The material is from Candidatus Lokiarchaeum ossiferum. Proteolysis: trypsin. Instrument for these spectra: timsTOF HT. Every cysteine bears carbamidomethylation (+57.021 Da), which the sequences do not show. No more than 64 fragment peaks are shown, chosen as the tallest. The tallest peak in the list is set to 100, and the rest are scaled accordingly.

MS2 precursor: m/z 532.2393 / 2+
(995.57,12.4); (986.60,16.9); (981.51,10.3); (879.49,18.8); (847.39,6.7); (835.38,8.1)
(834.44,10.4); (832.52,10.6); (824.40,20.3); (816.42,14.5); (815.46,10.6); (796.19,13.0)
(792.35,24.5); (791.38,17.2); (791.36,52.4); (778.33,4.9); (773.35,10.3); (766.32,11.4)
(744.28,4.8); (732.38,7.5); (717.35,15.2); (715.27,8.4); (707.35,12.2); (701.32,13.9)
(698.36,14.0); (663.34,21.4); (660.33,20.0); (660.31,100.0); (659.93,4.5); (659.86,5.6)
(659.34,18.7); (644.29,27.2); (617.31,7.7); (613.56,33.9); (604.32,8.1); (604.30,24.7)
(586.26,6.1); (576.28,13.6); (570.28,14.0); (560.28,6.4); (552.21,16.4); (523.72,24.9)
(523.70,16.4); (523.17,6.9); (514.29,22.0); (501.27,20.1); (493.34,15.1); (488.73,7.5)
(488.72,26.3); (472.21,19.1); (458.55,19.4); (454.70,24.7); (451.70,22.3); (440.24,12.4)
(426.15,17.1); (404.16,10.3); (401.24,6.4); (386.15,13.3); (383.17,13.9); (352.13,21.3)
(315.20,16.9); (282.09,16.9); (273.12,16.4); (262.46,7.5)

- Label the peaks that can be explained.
  273.12 -> b3, 386.15 -> b4-H2O, 404.16 -> b4, 440.24 -> y3, 451.70 -> y7-NH3²⁺, 488.72 -> y8²⁺, 523.72 -> parent-NH3²⁺, 586.26 -> y4-NH3, 660.33 -> y5, 744.28 -> b7-NH3, 791.36 -> y6

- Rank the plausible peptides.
  SGQMGYHQR
Confidence: fairly confident, 95%
Next best: nothing close

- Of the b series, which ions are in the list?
  b3 and b4.

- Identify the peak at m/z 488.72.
  The identity of the m/z 488.72 peak is y8²⁺: the last 8 residues (GQMGYHQR), charge 2+.